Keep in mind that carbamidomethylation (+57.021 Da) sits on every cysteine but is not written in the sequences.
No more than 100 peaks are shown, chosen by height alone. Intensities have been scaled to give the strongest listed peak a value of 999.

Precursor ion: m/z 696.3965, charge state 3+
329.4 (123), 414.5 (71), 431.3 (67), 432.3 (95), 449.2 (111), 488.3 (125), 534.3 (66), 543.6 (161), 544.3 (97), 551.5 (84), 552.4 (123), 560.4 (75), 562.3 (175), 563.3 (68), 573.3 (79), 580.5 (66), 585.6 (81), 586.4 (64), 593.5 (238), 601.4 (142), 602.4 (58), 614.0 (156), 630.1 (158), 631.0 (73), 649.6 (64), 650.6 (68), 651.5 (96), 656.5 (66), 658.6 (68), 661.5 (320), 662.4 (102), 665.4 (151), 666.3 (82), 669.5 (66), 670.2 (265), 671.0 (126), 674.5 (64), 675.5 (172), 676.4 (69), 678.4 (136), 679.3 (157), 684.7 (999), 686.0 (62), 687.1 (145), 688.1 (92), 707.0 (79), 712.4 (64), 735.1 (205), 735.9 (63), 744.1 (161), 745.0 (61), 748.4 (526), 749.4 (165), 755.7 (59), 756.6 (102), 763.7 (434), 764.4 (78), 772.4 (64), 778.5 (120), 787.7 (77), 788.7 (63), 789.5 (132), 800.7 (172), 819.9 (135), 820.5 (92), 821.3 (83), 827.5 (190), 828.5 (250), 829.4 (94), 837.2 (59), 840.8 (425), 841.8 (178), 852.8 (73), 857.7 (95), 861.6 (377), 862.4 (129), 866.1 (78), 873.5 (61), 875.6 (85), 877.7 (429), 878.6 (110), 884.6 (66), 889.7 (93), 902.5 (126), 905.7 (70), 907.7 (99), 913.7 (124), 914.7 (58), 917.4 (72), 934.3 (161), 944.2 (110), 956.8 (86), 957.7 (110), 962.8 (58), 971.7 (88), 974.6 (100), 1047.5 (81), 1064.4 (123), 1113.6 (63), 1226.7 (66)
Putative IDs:
1. YGIDILNKPVLLSTQGIDK, 0.99
Explained intensity: 35%
Cleavages seen: 14 of 18
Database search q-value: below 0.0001
Precursor neutral mass: 2086.168 Da
Residues whose order the peaks leave open: Y1-G2, P9-V10, G16-I17, D18-K19
Annotation: 748.4 is y7, 763.7 is y14^2+, 877.7 is y16^2+, 861.6 is y8, 661.5 is y6, 828.5 is b15^2+, 562.3 is b5, 675.5 is b6, 749.4 is y7 isotope, 934.3 is y17^2+, 614.0 is b11^2+, 789.5 is b7, 862.4 is y8 isotope, 913.7 is b17^2+, 449.2 is b4, 662.4 is y6 isotope, 974.6 is y9, 544.3 is b5-H2O, 432.3 is y4, 707.0 is y13^2+, 560.4 is y5, 917.4 is b8, 676.4 is b6 isotope, 563.3 is b5 isotope, 534.3 is a5, 1226.7 is b11, 772.4 is b7-NH3, 1113.6 is b10

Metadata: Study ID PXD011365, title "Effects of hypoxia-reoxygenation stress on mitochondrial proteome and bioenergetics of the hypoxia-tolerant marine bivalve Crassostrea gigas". Derived from Magallana gigas. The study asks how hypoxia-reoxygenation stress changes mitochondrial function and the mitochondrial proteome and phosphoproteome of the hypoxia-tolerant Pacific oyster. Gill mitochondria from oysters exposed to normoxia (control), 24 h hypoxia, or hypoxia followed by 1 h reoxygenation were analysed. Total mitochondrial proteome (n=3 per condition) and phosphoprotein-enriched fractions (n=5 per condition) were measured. Sample details: material: gill mitochondria; extract: phosphoprotein-enriched mitochondrial proteins. The sample was digested using trypsin. Fragment masses are of low resolution, good to about 0.5 m/z.